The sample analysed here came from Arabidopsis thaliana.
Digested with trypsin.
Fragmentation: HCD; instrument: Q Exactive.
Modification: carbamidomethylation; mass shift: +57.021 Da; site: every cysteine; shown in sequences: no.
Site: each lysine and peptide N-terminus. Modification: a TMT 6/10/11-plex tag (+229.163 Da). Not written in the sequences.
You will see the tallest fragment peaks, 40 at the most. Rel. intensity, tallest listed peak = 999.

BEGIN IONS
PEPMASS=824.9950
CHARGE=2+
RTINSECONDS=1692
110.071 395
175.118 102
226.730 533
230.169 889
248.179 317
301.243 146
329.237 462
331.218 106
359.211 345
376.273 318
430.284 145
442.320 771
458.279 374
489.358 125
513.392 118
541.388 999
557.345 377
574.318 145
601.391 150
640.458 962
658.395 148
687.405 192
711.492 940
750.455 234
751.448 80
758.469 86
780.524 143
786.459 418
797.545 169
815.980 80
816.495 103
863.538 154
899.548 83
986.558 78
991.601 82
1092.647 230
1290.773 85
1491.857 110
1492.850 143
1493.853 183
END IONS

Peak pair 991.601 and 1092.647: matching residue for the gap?
Subtraction gives 101.046, which matches the residue mass of threonine (T) (101.048).

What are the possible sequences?
EVVTQISSSLK [0.99]

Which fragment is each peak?
230.169 [cleaved tag]; 331.218 [a1]; 359.211 [b1]; 376.273 [y1]; 430.284 [a2]; 458.279 [b2]; 489.358 [y2]; 557.345 [b3]; 658.395 [b4]; 750.455 [y5]; 751.448 [y5 isotope]; 786.459 [b5]; 815.980 [prec-H2O^2+]; 816.495 [prec-NH3^2+]; 863.538 [y6]; 899.548 [b6]; 986.558 [b7]; 991.601 [y7]; 1092.647 [y8]; 1290.773 [y10]

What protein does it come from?
Probable alpha-mannosidase At5g13980 (At5g13980, Q8LPJ3), residues 721 to 731 (other genes whose proteins hold it: 4).

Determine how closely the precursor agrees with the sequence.
The expected m/z is 824.9979, making the error -3.5 ppm.

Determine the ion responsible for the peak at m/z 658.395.
The m/z 658.395 peak is b4, meaning the first 4 residues (EVVT), charge 1+.

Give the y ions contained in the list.
y1, y2, y5, y6, y7, y8 and y10.